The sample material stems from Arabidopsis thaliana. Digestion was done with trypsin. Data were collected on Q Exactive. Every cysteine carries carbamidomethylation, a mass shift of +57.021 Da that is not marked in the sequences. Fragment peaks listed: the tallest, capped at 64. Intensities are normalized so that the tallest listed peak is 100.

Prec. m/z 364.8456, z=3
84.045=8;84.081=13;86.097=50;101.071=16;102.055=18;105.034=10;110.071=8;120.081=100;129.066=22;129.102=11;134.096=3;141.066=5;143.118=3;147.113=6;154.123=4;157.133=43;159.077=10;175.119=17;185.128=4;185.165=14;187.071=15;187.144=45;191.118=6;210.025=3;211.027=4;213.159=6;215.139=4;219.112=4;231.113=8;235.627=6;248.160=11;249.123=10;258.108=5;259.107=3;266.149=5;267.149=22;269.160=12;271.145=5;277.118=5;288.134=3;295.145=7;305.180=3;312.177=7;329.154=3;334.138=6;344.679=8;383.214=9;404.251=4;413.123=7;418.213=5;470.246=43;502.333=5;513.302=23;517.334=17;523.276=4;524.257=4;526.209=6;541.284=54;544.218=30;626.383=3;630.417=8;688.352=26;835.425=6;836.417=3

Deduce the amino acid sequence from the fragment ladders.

Precursor neutral mass is 1091.515 Da (m/z 364.8456, charge state 3+).

y series | from C-terminus | start H2O + H+ (19.018):
y1 175.119: +156.101 = R
y2 312.177: +137.058 = H
y3 383.214: +71.037 = A
y4 470.246: +87.032 = S
y5 541.284: +71.038 = A
y6 688.352: +147.068 = F
y7 835.425: +147.073 = F
Between the last y ion and the whole peptide (MH+): 257.10 = a gap that fits A + W, or C(+57.02) + P, or E + Q (order open)

Reading the b ions from the N-terminus, with a proton (1.007) as the start:
b ion 129.066: +128.059 = a gap that fits Q, or A + G (order open)
b ion 258.108: +129.042 = E

Result: <128.059>EFFASAHR, incomplete where a mass is shown.

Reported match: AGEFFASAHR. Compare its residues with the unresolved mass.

Gap 128.059 -> AG (128.059)
The peptide's calculated mass is 1091.515 Da.

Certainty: 0.99
Ion assignments: 84.045 -> immonium E-H2O; 101.071 -> a2; 102.055 -> immonium E; 110.071 -> immonium H; 120.081 -> immonium F; 129.066 -> b2; 141.066 -> AS-H2O internal; 159.077 -> AS internal; 175.119 -> y1; 187.071 -> GE internal; 191.118 -> FA-CO internal; 219.112 -> FA internal; 235.627 -> y4²⁺; 249.123 -> EF-CO internal; 258.108 -> b3; 259.107 -> EF-H2O internal; 267.149 -> FF-CO internal; 271.145 -> y5²⁺; 277.118 -> EF internal; 295.145 -> FF internal; 312.177 -> y2; 334.138 -> GEF internal; 344.679 -> y6²⁺; 383.214 -> y3; 418.213 -> y7²⁺; 470.246 -> y4; 523.276 -> y5-H2O; 524.257 -> y5-NH3; 541.284 -> y5; 688.352 -> y6; 835.425 -> y7